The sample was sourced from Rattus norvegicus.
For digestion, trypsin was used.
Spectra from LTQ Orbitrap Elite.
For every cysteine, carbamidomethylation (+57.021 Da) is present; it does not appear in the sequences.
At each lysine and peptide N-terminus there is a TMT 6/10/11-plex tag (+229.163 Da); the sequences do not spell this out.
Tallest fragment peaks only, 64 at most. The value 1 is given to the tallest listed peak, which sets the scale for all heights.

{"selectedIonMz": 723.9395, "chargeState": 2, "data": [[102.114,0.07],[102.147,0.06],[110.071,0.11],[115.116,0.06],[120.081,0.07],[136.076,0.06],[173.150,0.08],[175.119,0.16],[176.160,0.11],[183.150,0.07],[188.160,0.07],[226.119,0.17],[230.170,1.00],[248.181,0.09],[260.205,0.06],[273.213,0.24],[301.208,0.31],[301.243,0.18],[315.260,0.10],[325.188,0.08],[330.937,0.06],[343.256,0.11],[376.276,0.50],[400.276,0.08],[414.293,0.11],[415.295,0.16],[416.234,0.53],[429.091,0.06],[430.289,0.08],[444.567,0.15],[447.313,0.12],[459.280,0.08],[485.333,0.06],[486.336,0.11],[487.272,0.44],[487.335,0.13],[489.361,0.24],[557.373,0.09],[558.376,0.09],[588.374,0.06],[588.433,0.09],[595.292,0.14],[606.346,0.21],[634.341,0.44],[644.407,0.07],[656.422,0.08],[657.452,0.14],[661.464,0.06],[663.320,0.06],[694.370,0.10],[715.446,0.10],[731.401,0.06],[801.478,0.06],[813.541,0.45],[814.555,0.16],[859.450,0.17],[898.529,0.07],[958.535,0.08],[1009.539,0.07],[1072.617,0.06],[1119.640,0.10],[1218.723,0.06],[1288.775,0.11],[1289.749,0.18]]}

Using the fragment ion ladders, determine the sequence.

The precursor is at m/z 723.9395, its charge is 2+, and its neutral mass is 1445.864 Da.

Take water plus a proton (19.018) as the start and read the y series from the C-terminus:
y1 376.276: +357.258 = K(+229.16)
y2 489.361: +113.085 = L/I
y3 588.433: +99.072 = V
y5 813.541: +225.108 = a gap consistent with P + Q
Delta (MH+ - last y): 633.33 = a gap (residues unknown)

b series | from N-terminus | start H+ (1.007):
b1 301.208: +300.201 = A with the terminal +229.16
b2 416.234: +115.026 = D
b3 487.272: +71.038 = A
b4 634.341: +147.069 = F
b5 731.401: +97.060 = P
b6 859.450: +128.049 = Q
Remaining mass between the last b ion and MH+ - H2O: 569.41 = a gap (residues unknown)

matched_peptide = ADAFPQVLK; calculated_mass = 1445.865 Da. Caveat: nothing in these steps tells L from I.

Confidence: 99%
Annotation: 230.170 = tag ion, 416.234 = b2, 376.276 = y1, 813.541 = y5, 487.272 = b3, 634.341 = b4, 301.208 = b1, 489.361 = y2, 273.213 = a1, 606.346 = a4, 859.450 = b6, 588.433 = y3, 459.280 = a3, 325.188 = int. PQV, 120.081 = imm F, 731.401 = b5